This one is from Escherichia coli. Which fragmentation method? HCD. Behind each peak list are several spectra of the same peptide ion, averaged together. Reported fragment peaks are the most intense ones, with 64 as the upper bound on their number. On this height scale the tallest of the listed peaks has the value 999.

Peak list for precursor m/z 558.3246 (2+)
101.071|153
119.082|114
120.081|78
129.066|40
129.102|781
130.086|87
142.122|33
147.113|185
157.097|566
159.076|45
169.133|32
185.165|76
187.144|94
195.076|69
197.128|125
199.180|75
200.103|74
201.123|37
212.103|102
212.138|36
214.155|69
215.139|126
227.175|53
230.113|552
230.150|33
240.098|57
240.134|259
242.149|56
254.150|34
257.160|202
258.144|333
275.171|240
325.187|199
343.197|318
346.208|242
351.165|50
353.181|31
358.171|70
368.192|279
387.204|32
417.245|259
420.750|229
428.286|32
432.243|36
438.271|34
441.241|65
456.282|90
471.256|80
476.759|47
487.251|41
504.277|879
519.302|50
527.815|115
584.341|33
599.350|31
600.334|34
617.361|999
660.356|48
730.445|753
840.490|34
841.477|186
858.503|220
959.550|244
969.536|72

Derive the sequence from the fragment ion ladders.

The precursor ion at m/z 558.3246 carries charge 2+, so its neutral mass is 1114.635 Da.

y ladder as read from the C-terminus, with water plus a proton (19.018) as the base:
y1 147.113: +128.095 = K
y2 275.171: +128.058 = Q
y3 346.208: +71.037 = A
y4 417.245: +71.037 = A
y5 504.277: +87.032 = S
y6 617.361: +113.084 = L/I
y7 730.445: +113.084 = L/I
y8 858.503: +128.058 = Q
y9 959.550: +101.047 = T
Between the last y ion and the whole peptide (MH+): 156.09 = perhaps R, or G + V (order unknown)

b series read N-terminus first; origin at a proton (1.007):
b(n) 157.097: +156.090 = perhaps R, or G + V (order unknown)
b(n) 258.144: +101.047 = T
b(n) 841.477: +583.333 = a stretch that the mass alone does not identify
b(n) 969.536: +128.059 = Q
From the last b ion up to MH+ less water: 128.10 = K

From these steps alone: <gap 156.090>TQLLSAAQK. Mass does not tell L from I, so L stands for either.

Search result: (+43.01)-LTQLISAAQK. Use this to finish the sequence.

156.090: (+43.01)-L, 156.090 by calculation
The whole peptide comes to 1114.635 Da, against 1114.635 measured.

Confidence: very high
Identified fragments: 101.071 (imm. Q); 129.102 (a1); 130.086 (y1-NH3); 147.113 (y1); 157.097 (b1); 159.076 (internal SA); 199.180 (internal LI-CO); 200.103 (internal AQ); 201.123 (internal IS); 212.103 (internal TQ-H2O); 214.155 (internal QL-CO); 227.175 (internal LI); 230.113 (internal TQ); 230.150 (a2); 240.134 (b2-H2O); 242.149 (internal QL); 257.160 (y2-H2O); 258.144 (b2); 275.171 (y2); 325.187 (internal TQL-H2O); 343.197 (internal TQL); 346.208 (y3); 358.171 (internal SAAQ); 368.192 (b3-H2O); 417.245 (y4); 420.750 (y8-H2O^2); 456.282 (internal TQLI); 487.251 (y5-NH3); 504.277 (y5); 599.350 (y6-H2O); 600.334 (y6-NH3); 617.361 (y6); 730.445 (y7); 840.490 (y8-H2O); 841.477 (b8); 858.503 (y8); 959.550 (y9); 969.536 (b9)